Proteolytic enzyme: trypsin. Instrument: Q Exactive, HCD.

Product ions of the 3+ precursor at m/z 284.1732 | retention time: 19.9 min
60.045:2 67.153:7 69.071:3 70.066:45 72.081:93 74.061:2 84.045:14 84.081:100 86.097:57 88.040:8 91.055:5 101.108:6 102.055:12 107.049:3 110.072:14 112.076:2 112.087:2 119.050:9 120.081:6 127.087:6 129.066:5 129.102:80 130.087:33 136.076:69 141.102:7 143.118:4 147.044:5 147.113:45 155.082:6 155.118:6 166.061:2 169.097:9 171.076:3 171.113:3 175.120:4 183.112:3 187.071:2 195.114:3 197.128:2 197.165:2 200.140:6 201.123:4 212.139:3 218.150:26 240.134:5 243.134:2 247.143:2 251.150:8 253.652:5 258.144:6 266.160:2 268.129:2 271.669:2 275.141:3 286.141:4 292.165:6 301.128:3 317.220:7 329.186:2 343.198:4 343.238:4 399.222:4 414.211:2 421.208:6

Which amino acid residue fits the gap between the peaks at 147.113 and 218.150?
Observed difference: 71.037. Matching residue: alanine (A). Residue mass: 71.037.

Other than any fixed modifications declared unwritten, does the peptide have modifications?
No modification to report.

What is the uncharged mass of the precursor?
Taking the proton mass 1.00728 off the m/z and then multiplying by 3 gives 849.498 Da.

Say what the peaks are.
147.11,y1
74.06,y1^2
218.15,y2
317.22,y3
292.17,b2
421.21,b3
129.10,y1-18
130.09,y1-17
200.14,y2-18
201.12,y2-17
275.14,b2-17
143.12,VA-28 internal
171.11,VA internal
240.13,KE-18 internal
243.13,EL internal
258.14,KE internal
72.08,V immonium
84.05,E-18 immonium
84.08,K-17 immonium
86.10,L/I immonium
101.11,K immonium
102.06,E immonium
136.08,Y immonium

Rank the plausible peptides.
YKELVAK (confidence 0.85); or another sequence or form (confidence 0.15)

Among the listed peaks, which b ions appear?
b2 and b3.